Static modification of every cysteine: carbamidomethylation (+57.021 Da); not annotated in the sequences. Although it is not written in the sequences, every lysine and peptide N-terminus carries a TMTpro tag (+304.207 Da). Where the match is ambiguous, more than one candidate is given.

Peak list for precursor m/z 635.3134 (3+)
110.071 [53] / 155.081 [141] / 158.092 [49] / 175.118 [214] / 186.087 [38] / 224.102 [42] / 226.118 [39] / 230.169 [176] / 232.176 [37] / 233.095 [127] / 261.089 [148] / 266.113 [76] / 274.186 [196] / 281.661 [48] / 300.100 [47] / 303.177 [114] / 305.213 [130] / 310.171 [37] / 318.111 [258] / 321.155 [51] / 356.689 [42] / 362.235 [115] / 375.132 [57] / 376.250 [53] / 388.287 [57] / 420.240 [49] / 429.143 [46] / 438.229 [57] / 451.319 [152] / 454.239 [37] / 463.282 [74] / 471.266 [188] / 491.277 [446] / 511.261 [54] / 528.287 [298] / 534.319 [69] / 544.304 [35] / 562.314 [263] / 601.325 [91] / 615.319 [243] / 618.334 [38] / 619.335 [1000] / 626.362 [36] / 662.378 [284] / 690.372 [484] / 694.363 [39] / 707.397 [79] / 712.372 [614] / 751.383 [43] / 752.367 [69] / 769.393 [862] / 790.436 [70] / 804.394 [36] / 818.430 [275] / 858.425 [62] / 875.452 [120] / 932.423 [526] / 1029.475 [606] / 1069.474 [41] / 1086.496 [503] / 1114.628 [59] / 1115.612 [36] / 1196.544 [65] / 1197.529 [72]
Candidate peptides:
- GEAGAQGPM[Dioxidation]GPSGPAGAR: 0.90
Modified residues: dioxidation on M9
Molecular formula: C71[13C]7H127N23[15N]2O28S
Monoisotopic mass: 1902.9179 Da
Precursor mass error: +0.3 ppm
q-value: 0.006
From protein: Collagen alpha-1(II) chain (Col2a1, P28481)
Position in protein: 1089-1106
Organism: Mus musculus
Annotation:
b4 619.335
y9 769.393
y8 712.372
y11 1029.475
y10 932.423
y12 1086.496
b5 690.372
b2 491.277
y6 528.287
a5 662.378
b6 818.430
b3 562.314
internal GPM[Dioxidation] 318.111
y7 615.319
y1 175.118
y5 471.266
internal PM[Dioxidation] 261.089
internal GP 155.081
tag ion 305.213
internal PM[Dioxidation]-CO 233.095
b7 875.452
b1 362.235
y3 303.177
b4-H2O 601.325
a2 463.282
y13-NH3 1197.529
a6 790.436
y9-NH3 752.367
a3 534.319
y13-H2O 1196.544
b7-NH3 858.425
internal GPM[Dioxidation]G 375.132
y6-NH3 511.261
y1-NH3 158.092
y9-H2O 751.383
y8++ 356.689
y12-NH3 1069.474
y8-H2O 694.363
internal GPA 226.118
internal QG 186.087
y5-NH3 454.239
b3-H2O 544.304

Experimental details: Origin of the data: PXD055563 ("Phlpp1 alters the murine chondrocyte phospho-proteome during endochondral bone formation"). The sample material stems from Mus musculus. The protein sample was treated with trypsin for digestion. Source instrument: Orbitrap Fusion Lumos.